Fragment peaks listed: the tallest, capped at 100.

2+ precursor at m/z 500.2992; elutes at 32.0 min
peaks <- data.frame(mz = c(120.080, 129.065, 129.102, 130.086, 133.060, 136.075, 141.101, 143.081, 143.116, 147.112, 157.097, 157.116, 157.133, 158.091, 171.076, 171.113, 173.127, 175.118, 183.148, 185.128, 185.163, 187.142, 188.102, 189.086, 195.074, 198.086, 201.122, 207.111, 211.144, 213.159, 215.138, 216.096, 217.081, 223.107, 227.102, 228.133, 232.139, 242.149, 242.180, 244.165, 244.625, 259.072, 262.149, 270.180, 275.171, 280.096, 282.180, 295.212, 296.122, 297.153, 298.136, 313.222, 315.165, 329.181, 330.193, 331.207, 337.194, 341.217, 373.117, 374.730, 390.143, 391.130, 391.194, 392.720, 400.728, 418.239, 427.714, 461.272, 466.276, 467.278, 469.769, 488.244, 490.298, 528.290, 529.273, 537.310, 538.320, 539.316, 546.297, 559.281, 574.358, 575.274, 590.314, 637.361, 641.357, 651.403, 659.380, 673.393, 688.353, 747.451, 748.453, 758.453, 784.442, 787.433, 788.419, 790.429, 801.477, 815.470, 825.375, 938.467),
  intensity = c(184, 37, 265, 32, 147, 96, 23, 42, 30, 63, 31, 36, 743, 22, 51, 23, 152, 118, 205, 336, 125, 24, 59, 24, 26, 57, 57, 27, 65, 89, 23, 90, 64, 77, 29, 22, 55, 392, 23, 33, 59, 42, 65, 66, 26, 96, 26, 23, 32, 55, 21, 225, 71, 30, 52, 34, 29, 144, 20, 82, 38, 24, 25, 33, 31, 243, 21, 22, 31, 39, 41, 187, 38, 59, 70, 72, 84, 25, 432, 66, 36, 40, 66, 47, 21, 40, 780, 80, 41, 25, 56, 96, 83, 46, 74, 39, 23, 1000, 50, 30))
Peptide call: ALGVIQSVGR (0.99)
Modifications: none; Molecular formula: C43H78N14O13; Calculated mass: 998.5873 Da; Error: -3.4 ppm; Bonds covered: 8 of 9; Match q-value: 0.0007; Protein match: Protein kinase domain-containing protein (gakh-1, Q20483); Protein positions: 6-15; Protein's organism: Caenorhabditis elegans
Assigned peaks: 175.118 y1, 232.139 y2, 331.207 y3, 418.239 y4, 546.297 y5, 659.380 y6, 330.193 y6^2+, 758.453 y7, 815.470 y8, 185.128 b2, 242.149 b3, 341.217 b4, 158.091 y1-17, 528.290 y5-18, 529.273 y5-17, 157.133 a2, 313.222 a4, 129.102 internal GV-28, 143.116 internal LG-28, 157.097 internal GV, 171.113 internal LG, 185.163 internal VI-28, 188.102 internal QS-28, 198.086 internal QS-18, 213.159 internal VI, 216.096 internal QS, 270.180 internal LGV, 297.153 internal QSV-18, 315.165 internal QSV, 329.181 internal IQS

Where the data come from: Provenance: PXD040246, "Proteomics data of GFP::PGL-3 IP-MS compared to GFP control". The biological source of the sample is Caenorhabditis elegans. Sample details: material: embryos; treatment: heat stress (26 °C); extract: GFP-Trap immunoprecipitation. The peptides come from proteins digested with trypsin. The mass spectrometer used was Orbitrap Exploris 480, with HCD as the fragmentation method.